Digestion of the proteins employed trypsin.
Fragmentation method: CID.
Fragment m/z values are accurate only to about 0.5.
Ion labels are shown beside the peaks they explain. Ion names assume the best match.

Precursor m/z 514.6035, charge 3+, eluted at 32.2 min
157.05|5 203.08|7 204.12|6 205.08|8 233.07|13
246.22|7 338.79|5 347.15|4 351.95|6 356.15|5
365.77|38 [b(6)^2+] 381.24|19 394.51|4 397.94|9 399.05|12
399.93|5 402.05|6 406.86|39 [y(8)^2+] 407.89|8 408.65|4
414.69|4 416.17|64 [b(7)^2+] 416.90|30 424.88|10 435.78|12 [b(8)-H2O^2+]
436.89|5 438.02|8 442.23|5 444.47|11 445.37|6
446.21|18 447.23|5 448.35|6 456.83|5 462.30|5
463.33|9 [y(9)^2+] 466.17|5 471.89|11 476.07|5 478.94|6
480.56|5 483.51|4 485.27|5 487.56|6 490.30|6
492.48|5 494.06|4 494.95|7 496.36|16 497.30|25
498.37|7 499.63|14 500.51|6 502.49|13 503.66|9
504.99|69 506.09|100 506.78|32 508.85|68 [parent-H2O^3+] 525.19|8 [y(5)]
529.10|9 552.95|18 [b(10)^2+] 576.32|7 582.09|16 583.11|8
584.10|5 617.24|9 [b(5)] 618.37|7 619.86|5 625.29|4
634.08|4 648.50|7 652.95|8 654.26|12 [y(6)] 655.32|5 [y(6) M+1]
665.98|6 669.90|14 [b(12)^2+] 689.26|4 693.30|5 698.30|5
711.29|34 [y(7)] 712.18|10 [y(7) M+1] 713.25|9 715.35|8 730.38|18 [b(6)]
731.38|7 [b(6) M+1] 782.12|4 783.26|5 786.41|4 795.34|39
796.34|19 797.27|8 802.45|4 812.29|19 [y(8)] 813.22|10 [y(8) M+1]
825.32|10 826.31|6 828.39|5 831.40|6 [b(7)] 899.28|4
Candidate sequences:
1. SRPIYITGESYAGK, probability 0.99
Modified residues: none; Chemical formula: C69H108N18O22; Calculated monoisotopic mass: 1540.7886 Da; Precursor error: +0.1 ppm; Share of listed intensity explained: 32%; Bonds covered: 7 of 13; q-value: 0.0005; Measured neutral mass: 1540.789 Da; Order not fixed by the main ion series: S1-Y5, Y11-A12, G13-K14